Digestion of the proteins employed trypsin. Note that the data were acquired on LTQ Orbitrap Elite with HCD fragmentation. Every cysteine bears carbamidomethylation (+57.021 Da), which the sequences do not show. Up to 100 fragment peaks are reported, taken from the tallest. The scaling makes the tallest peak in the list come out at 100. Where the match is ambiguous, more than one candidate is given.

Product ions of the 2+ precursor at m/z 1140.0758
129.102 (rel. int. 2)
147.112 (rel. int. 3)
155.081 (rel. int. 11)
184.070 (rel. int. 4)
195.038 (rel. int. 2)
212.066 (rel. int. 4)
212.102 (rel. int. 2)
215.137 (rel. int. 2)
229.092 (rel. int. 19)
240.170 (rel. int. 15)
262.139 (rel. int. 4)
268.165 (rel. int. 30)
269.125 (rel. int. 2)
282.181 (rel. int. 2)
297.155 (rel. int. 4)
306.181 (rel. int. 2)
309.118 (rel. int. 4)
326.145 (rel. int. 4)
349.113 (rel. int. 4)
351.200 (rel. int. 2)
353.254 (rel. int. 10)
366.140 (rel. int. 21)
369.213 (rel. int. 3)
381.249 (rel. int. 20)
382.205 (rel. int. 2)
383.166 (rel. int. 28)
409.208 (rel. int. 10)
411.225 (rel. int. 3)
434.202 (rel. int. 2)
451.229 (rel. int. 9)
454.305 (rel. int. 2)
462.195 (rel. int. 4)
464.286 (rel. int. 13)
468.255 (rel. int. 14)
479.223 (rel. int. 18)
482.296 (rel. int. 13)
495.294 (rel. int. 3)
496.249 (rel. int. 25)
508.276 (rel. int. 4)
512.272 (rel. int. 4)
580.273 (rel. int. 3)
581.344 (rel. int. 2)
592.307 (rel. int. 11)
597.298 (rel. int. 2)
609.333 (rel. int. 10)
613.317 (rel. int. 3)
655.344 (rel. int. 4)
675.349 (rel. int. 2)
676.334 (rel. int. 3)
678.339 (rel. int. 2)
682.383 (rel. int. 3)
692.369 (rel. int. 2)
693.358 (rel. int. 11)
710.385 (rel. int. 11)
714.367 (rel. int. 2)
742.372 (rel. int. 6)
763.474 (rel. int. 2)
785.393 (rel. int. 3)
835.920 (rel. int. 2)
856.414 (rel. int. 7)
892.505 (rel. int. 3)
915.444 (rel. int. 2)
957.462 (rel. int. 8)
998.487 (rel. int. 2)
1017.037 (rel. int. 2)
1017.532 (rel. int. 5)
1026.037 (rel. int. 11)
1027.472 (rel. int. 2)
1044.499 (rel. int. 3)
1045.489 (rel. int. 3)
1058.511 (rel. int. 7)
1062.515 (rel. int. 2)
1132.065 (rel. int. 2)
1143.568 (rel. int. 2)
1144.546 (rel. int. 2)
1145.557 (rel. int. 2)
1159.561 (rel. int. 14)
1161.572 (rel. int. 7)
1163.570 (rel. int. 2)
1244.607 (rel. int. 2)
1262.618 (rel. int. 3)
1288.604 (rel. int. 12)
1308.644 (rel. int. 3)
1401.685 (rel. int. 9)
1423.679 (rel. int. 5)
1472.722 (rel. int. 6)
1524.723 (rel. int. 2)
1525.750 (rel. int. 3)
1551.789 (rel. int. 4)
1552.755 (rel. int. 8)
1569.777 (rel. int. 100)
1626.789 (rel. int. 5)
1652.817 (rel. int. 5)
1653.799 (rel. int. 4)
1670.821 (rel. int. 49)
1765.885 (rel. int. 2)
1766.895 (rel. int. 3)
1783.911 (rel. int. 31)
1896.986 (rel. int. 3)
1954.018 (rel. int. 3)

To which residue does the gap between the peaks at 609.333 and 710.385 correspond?
Taking the difference yields 101.052, in agreement with threonine (T), residue mass 101.048.

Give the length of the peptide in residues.
21 residues long.

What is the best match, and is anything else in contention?
NNPGIITPALETTTNSFVFDK
How sure: 99%

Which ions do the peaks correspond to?
147.11 is y1 +K, 262.14 is y2 +D, 409.21 is y3 +F, 508.28 is y4 +V, 655.34 is y5 +F, 742.37 is y6 +S, 856.41 is y7 +N, 957.46 is y8 +T, 1058.51 is y9 +T, 1159.56 is y10 +T, 1288.60 is y11 +E, 1401.69 is y12 +L, 1472.72 is y13 +A, 1569.78 is y14 +P, 785.39 is y14^2, 1670.82 is y15 +T, 835.92 is y15^2, 1783.91 is y16 +I, 1896.99 is y17 +I, 1954.02 is y18 +G, 1026.04 is y19^2 +P, 229.09 is b2 +NN, 326.15 is b3 +P, 383.17 is b4 +G, 496.25 is b5 +I, 609.33 is b6 +I, 710.39 is b7 +T, 129.10 is y1-18, 1552.76 is y14-17, 1652.82 is y15-18, 1653.80 is y15-17, 1765.89 is y16-18, 1766.90 is y16-17, 1017.04 is y19-18^2, 1017.53 is y19-17^2, 212.07 is b2-17, 309.12 is b3-17, 366.14 is b4-17, 479.22 is b5-17, 592.31 is b6-17, 692.37 is b7-18, 693.36 is b7-17, 468.26 is a5, 682.38 is a7, 155.08 is internal PG, 212.10 is internal NP, 215.14 is internal IT, 268.17 is internal PGI, 269.13 is internal NPG, 282.18 is internal PAL, 381.25 is internal PGII, 382.21 is internal NPGI, 411.23 is internal PALE, 482.30 is internal PGIIT, 512.27 is internal PALET, 613.32 is internal PALETT

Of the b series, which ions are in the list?
b2, b3, b4, b5, b6 and b7.